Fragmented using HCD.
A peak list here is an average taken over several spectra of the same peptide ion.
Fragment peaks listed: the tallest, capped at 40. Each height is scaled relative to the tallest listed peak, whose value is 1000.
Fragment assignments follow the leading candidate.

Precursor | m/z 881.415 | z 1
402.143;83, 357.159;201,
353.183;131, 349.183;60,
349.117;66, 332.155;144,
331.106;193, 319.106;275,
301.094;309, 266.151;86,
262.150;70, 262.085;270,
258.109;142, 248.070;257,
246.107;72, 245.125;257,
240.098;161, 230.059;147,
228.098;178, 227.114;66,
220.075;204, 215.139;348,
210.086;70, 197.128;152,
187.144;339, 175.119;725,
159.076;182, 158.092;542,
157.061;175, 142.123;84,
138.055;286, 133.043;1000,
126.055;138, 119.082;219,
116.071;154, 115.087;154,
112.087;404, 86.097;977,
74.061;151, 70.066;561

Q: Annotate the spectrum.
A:
74.061: immonium T
86.097: immonium L/I
112.087: immonium R-NH3
133.043: immonium C(cam)
175.119: y1
187.144: a2
215.139: b2
228.098: internal-SAS-H2O
246.107: internal-SAS
262.150: y2
301.094: internal-C[+57.0215]SA-H2O
319.106: internal-C[+57.0215]SA
331.106: internal-TC[+57.0215]S-H2O
349.117: internal-TC[+57.0215]S
349.183: y3

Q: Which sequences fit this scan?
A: ITC[+57.0215]SASSR
Confidence in the match: 0.99
Runners-up: none found

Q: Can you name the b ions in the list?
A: b2.

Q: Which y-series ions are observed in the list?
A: y1, y2 and y3.

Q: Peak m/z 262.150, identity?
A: The ion observed at m/z 262.150 is y2. It represents the last 2 residues (SR), charge 1+.